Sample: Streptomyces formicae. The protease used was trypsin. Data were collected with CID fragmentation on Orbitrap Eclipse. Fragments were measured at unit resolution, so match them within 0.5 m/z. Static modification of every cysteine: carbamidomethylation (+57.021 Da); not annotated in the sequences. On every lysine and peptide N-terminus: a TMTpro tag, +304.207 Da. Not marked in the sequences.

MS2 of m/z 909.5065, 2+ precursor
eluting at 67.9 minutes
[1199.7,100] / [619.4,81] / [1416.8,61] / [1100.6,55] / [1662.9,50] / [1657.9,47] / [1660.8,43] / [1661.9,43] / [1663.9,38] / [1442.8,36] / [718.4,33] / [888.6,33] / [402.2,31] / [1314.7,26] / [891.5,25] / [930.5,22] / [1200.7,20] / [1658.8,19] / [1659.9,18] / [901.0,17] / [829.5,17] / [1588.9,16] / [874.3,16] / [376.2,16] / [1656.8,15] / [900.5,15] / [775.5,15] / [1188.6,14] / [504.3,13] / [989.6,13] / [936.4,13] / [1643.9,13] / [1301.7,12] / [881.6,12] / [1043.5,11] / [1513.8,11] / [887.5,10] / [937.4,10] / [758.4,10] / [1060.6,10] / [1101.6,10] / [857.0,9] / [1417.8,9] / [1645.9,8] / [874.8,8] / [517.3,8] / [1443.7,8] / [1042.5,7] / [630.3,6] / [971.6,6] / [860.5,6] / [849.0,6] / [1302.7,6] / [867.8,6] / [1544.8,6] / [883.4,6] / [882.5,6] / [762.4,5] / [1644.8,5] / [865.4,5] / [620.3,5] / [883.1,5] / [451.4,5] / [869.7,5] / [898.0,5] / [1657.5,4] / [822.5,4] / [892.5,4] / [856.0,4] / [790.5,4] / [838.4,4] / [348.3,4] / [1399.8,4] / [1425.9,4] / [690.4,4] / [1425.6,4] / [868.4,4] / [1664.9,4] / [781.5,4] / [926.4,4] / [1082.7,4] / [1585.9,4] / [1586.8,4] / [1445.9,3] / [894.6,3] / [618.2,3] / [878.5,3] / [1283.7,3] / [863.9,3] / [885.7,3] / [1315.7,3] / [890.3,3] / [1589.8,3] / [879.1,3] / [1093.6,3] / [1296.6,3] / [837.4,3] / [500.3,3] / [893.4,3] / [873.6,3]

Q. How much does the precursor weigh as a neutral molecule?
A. With 1.00728 as the proton mass, (m/z − 1.00728) × 2 = 1816.998 Da.

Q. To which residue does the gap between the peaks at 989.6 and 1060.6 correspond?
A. That is a gap of 71.0, so it matches alanine (A) (residue mass 71.0).

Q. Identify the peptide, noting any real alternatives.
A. AQDVGLTAQLDQVR - confident, 99%

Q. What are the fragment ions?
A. 348.3 a1, 376.2 b1, 402.2 y3, 500.3 y4-NH3, 504.3 b2, 517.3 y4, 619.4 b3, 620.3 b3 13C, 630.3 y5, 690.4 a4, 718.4 b4, 758.4 y6 or b5-NH3, 775.5 b5, 829.5 y7, 860.5 a6, 888.6 b6, 900.5 parent-H2O²⁺, 930.5 y8, 971.6 b7-H2O, 989.6 b7, 1042.5 b8-H2O, 1043.5 y9 or b8-NH3, 1060.6 b8, 1082.7 y10-H2O, 1100.6 y10, 1101.6 y10 13C, 1188.6 b9, 1199.7 y11, 1200.7 y11 13C, 1283.7 b10-H2O, 1301.7 b10, 1302.7 b10 13C, 1314.7 y12, 1315.7 y12 13C, 1399.8 b11-NH3, 1416.8 b11, 1417.8 b11 13C, 1442.8 y13, 1443.7 y13 13C, 1544.8 b12, 1643.9 b13, 1644.8 b13 13C

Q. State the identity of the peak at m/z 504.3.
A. Peak m/z 504.3 -> b2: the first 2 residues (AQ), charge 1+.

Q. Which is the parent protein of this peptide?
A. Protein GrpE (grpE, A0A291QC18), residues 53 to 66.